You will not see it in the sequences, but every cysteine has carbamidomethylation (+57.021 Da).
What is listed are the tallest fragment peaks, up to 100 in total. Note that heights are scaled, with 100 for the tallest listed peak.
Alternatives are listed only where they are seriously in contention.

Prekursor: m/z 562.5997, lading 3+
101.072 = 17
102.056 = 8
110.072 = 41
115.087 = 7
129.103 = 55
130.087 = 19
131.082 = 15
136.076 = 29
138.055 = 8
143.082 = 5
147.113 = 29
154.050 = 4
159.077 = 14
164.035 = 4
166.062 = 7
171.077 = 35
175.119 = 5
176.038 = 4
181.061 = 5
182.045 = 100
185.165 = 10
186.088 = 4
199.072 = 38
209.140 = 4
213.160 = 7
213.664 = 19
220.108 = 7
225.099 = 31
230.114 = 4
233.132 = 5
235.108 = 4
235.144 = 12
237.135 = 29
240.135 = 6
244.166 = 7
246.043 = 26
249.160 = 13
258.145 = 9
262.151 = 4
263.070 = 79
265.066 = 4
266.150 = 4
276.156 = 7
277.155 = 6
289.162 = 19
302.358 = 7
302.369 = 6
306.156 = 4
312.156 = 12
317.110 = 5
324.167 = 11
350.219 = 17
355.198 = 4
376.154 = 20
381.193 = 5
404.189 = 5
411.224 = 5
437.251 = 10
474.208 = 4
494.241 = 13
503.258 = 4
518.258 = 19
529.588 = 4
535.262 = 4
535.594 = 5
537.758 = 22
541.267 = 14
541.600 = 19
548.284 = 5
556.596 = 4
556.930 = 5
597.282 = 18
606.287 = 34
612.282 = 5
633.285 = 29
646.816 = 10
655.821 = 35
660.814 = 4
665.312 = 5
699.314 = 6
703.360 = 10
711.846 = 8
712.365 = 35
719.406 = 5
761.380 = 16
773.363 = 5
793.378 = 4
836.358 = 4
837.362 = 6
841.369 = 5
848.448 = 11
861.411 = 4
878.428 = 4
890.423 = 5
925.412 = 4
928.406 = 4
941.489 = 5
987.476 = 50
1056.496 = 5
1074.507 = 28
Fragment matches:
* 147.113 = y1
* 276.156 = y2
* 518.258 = y4
* 633.285 = y5
* 761.380 = y6
* 381.193 = y6^2
* 890.423 = y7
* 987.476 = y8
* 494.241 = y8^2
* 1074.507 = y9
* 537.758 = y9^2
* 606.287 = y10^2
* 655.821 = y11^2
* 712.365 = y12^2
* 263.070 = b2
* 376.154 = b3
* 612.282 = b5
* 699.314 = b6
* 925.412 = b8
* 129.103 = y1-18
* 130.087 = y1-17
* 258.145 = y2-18
* 1056.496 = y9-18
* 597.282 = y10-18^2
* 646.816 = y11-18^2
* 703.360 = y12-18^2
* 199.072 = b2-64
* 312.156 = b3-64
* 411.224 = b4-64
* 548.284 = b5-64
* 861.411 = b8-64
* 541.267 = prec-64^3
* 556.596 = prec-18^3
* 185.165 = internal-IV-28
* 209.140 = internal-VH-28
* 213.160 = internal-IV
* 225.099 = internal-HS
* 237.135 = internal-VH
* 306.156 = internal-VHS-18
* 324.167 = internal-VHS
* 350.219 = internal-IVH
* 355.198 = internal-PEK
* 437.251 = internal-IVHS
* 101.072 = immonium Q
* 102.056 = immonium E
* 110.072 = immonium H
* 541.600 = prec-64^3 M+1
* 556.930 = prec-18^3 M+1
First choice: DM[Oxidation]IVHSPEKDNQEK (prob. 99%)
Modified residues: oxidation on M2 | Chemical formula: C69H112N20O27S | Calculated mass: 1684.7726 Da | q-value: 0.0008 | Order not shown by the fragments: D1-M2, N11-Q12

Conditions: This sample is of Legionella pneumophila origin. For digestion, trypsin was used. Setup: Q Exactive, HCD.